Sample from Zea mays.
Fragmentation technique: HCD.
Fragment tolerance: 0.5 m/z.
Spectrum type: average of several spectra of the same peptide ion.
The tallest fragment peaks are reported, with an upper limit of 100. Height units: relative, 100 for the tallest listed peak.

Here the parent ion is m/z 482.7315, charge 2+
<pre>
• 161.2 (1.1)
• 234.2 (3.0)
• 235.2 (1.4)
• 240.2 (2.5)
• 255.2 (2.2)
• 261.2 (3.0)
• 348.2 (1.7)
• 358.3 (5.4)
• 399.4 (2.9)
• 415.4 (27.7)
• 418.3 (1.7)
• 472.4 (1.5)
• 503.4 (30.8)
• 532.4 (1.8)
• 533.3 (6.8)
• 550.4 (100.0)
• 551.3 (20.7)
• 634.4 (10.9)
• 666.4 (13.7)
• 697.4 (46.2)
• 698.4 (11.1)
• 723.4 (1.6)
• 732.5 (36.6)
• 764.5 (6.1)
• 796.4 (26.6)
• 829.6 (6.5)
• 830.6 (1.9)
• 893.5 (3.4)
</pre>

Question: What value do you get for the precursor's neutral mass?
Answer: 963.448 Da; that is (m/z − 1.00728) times 2.

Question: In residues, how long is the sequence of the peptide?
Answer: Number of residues: 8.

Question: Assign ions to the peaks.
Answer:
550.4  y4
697.4  y5
796.4  y6
893.5  y7
415.4  b4
532.4  y4-H2O
533.3  y4-NH3
240.2  a3
551.3  y4 isotope
698.4  y5 isotope

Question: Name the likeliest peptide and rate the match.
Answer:
1. APVM[Oxidation]PYDR: very strong, 99%

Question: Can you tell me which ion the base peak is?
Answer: The peak at m/z 550.4 comes from y4, that is, the last 4 residues (PYDR), charge 1+.

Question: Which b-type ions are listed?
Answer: b4.